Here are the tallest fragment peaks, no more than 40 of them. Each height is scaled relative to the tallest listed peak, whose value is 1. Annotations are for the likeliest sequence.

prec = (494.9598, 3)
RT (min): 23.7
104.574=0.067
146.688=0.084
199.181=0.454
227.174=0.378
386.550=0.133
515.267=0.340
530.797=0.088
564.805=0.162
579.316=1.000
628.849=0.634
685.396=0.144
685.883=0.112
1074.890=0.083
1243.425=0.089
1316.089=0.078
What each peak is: 530.797 = y8++ | 579.316 = y9++ | 386.550 = y9+++ | 628.849 = y10++ | 685.396 = y11++ | 227.174 = b2+ | 199.181 = a2+
Putative peptide: LIVPELTEERRK 0.90
Modified residues: none
Matched intensity: 74%
Cleavages seen: 4 of 11
Source protein: Ribosome-recycling factor (frr, A0A2A5TA57)
Position in protein: 100-111
Taxon: Eubacterium maltosivorans
Residues the ladder does not order: E5-K12

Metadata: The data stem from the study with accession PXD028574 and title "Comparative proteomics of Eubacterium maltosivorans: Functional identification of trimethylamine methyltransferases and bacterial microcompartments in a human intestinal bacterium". organism=Eubacterium maltosivorans. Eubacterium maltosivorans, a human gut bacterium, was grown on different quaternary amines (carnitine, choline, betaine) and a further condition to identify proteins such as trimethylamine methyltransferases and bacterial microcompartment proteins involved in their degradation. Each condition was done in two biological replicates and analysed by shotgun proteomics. Experimental condition: material: cells; medium: basal medium with 2.5 g/L peptone and 2.5 g/L yeast extract; time: late exponential phase. Protease: trypsin. MS/MS on Orbitrap Exploris 480, fragmentation by HCD.